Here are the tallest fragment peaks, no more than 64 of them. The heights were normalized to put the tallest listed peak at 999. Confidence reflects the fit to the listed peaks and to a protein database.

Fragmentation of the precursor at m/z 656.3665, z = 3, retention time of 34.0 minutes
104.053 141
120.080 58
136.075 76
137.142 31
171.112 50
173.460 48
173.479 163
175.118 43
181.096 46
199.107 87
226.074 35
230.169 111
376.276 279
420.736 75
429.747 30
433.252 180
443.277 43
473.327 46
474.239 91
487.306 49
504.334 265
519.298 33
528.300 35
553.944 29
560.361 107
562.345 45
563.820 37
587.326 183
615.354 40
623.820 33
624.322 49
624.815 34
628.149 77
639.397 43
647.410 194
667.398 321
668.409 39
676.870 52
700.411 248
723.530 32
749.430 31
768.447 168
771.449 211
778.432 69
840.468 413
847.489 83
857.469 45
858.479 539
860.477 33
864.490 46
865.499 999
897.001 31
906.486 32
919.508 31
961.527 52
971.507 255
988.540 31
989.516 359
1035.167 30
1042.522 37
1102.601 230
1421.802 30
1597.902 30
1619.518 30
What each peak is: {"376.276": "y(1)", "504.334": "y(2)", "667.398": "y(3)", "768.447": "y(4)", "865.499": "y(5)", "433.252": "y(5)²⁺", "474.239": "b(2)", "587.326": "b(3)", "700.411": "b(4)", "771.449": "b(5)", "858.479": "b(6)", "989.516": "b(7)", "1102.601": "b(8)", "487.306": "y(2)-NH3", "847.489": "y(5)-H2O", "840.468": "b(6)-H2O", "971.507": "b(7)-H2O", "961.527": "a(7)", "171.112": "internal-PT-CO", "181.096": "internal-PT-H2O", "199.107": "internal-PT", "104.053": "imm. M", "136.075": "imm. Y", "230.169": "intact tag"}
Hits:
  (tmt)-EDLLASMLPTYQK(tmt) - probable, 90%
PTMs: a TMT 6/10/11-plex tag on the N-terminus and a TMT 6/10/11-plex tag on K13 | Formula: C83[13C]8H149N17[15N]2O26S | Share of listed intensity explained: 74% | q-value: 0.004 | Organism: Chlamydomonas reinhardtii

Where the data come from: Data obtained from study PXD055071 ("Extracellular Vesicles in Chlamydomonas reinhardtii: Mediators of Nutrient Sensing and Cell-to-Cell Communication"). Organism(s): Chlamydomonas reinhardtii. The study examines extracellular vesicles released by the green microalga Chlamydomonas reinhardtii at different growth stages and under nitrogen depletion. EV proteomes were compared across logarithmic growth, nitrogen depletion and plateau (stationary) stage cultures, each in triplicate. Sample details: material: extracellular vesicles from culture medium. For digestion, trypsin was used. MS instrument: Orbitrap Fusion | fragmentation: HCD.